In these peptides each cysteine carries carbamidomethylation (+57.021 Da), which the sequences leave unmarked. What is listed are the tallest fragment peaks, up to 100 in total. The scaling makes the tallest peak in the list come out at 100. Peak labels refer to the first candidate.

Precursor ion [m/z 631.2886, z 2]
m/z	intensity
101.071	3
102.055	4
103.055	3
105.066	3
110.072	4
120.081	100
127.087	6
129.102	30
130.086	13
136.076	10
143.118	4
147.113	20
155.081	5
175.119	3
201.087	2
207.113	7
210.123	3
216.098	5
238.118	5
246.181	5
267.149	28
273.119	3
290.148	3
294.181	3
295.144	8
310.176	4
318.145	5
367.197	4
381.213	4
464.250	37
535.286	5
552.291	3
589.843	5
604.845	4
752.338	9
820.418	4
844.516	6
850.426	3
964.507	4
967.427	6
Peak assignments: 120.081 (Imm-F) | 464.250 (y4) | 129.102 (y1-H2O) | 267.149 (a2) | 147.113 (y1) | 130.086 (y1-NH3) | 136.076 (Imm-Y) | 752.338 (y7) | 295.144 (b2) | 127.087 (internal-PG-CO) | 967.427 (y9) | 155.081 (internal-PG) | 318.145 (internal-PGY) | 216.098 (internal-SQ) | 535.286 (y5) | 367.197 (y3) | 310.176 (y2) | 101.071 (Imm-Q) | 273.119 (internal-SQG)
Proposed peptide: FFSQGCAPGYK
How sure: 0.99
Modifications: only the fixed ones | Elemental formula: C58H80N14O16S | Calculated mass: 1260.5597 Da | Explained intensity: 79% | Backbone bonds with an ion: 7 of 10 | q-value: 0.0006 | Termini: one end was not made by the enzyme

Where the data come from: Sample organism: Rattus norvegicus. Experimental condition: method: nanoLC-MS/MS, data-dependent acquisition, label-free. Proteolytic enzyme: trypsin.